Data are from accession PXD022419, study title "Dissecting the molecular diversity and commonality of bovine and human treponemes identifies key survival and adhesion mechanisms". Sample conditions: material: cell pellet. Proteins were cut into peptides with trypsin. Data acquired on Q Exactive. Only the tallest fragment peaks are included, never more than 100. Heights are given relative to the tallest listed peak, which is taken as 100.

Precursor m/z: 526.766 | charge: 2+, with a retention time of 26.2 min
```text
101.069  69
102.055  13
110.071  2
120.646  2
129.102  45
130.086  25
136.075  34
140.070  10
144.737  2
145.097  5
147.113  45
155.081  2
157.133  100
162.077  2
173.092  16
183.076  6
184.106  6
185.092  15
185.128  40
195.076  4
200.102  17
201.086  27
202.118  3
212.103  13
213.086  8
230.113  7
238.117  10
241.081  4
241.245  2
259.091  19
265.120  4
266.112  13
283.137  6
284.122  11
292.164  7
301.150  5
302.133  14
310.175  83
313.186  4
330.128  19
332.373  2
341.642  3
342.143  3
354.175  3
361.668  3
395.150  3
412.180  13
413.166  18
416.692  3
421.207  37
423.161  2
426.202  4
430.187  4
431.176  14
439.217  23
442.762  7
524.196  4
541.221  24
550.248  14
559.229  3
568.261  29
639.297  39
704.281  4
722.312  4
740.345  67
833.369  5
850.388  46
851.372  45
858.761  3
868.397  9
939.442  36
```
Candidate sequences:
1) LAQTAEEYK (0.99)
Chemical formula: C46H73N11O17
Monoisotopic mass: 1051.5186 Da
Explained intensity: 84%
From protein: Uncharacterized protein (HMPREF9195_00429, A0AA87NTM1)
Residues: 520-528
What each peak is:
101.069: immonium Q
102.055: immonium E
129.102: y1-H2O
130.086: y1-NH3
136.075: immonium Y
145.097: internal TA-CO
147.113: y1
155.081: internal TA-H2O
157.133: a2
173.092: internal TA
183.076: internal AE-H2O
185.128: b2
200.102: internal AQ
201.086: internal AE
202.118: internal QT-CO
212.103: internal QT-H2O
230.113: internal QT
241.081: internal EE-H2O
259.091: internal EE
283.137: internal AQT-H2O
284.122: internal TAE-H2O
292.164: y2-H2O
301.150: internal AQT
302.133: internal TAE
310.175: y2
313.186: b3
330.128: internal AEE
361.668: y6-H2O++
421.207: y3-H2O
431.176: internal TAEE
439.217: y3
550.248: y4-H2O
568.261: y4
639.297: y5
740.345: y6
850.388: y7-H2O
851.372: y7-NH3
868.397: y7
939.442: y8